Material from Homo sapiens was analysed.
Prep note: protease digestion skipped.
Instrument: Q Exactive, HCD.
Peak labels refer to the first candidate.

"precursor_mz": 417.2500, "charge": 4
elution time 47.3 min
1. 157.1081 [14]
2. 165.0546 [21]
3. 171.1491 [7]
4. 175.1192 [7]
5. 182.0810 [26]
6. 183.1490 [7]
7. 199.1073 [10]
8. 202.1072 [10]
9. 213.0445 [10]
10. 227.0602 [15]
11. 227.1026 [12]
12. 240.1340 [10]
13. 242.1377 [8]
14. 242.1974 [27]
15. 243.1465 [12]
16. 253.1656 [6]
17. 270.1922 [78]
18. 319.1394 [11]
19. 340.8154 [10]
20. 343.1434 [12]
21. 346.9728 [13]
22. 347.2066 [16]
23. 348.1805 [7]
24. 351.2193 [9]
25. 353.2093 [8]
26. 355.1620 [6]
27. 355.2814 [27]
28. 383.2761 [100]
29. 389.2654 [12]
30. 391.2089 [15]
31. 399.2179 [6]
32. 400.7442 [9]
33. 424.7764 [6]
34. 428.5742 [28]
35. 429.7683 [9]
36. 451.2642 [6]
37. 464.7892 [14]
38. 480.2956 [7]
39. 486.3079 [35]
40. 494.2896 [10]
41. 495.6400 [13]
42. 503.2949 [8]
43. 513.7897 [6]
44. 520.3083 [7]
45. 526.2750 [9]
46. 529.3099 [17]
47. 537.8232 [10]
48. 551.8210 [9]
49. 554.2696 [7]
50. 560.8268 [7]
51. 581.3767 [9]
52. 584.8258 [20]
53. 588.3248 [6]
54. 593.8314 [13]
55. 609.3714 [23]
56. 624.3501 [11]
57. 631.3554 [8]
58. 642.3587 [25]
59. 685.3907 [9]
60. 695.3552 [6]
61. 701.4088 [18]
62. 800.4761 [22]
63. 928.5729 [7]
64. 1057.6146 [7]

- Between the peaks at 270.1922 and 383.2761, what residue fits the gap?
  A difference of 113.0839 is observed; it matches leucine or isoleucine (L/I), residue mass 113.0841.

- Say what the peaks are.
  182.0810 -> y1, 199.1073 -> int PE-CO, 227.1026 -> int PE, 242.1974 -> a2, 253.1656 -> b2-NH3, 270.1922 -> b2, 319.1394 -> y2, 353.2093 -> y8+++, 355.2814 -> a3, 383.2761 -> b3, 400.7442 -> y6++, 428.5742 -> y10+++, 464.7892 -> y7++, 495.6400 -> b12+++, 520.3083 -> y8-H2O++, 529.3099 -> y8++, 581.3767 -> a5, 584.8258 -> y9-H2O++, 588.3248 -> y4, 593.8314 -> y9++, 609.3714 -> b5, 642.3587 -> y10++, 701.4088 -> y5, 800.4761 -> y6, 928.5729 -> y7, 1057.6146 -> y8

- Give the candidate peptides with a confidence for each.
  RILPEEKVLRLHY
How sure: 0.99

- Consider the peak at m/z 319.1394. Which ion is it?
  That peak, m/z 319.1394, is y2: the last 2 residues (HY), charge 1+.